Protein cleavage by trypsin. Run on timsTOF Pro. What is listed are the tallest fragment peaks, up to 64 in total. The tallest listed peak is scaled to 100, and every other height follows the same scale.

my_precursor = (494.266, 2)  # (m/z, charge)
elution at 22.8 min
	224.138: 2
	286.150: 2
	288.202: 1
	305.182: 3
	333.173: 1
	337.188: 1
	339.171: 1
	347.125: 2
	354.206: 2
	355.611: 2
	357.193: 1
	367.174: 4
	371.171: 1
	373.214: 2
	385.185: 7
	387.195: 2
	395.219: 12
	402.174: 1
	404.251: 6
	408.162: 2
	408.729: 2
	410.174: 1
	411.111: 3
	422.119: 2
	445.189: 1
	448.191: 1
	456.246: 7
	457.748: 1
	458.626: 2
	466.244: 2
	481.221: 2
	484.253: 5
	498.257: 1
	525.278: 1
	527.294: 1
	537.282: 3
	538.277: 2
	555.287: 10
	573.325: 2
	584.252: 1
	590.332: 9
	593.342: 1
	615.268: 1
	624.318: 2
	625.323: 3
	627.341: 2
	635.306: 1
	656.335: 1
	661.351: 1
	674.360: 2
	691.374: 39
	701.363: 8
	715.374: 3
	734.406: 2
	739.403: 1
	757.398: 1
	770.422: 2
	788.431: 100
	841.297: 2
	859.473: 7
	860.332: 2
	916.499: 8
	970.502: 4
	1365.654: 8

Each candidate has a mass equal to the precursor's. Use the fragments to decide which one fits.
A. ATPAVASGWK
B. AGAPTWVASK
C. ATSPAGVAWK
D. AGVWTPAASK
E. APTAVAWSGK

B, AGAPTWVASK.

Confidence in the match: confident
Annotation: 305.182 (y3+), 337.188 (y6-H2O++), 357.193 (WVA internal), 367.174 (PTW-H2O internal), 385.185 (PTW internal), 404.251 (y4+), 484.253 (PTWV internal), 590.332 (y5+), 674.360 (y6-NH3+), 691.374 (y6+), 770.422 (y7-H2O+), 788.431 (y7+), 859.473 (y8+), 916.499 (y9+)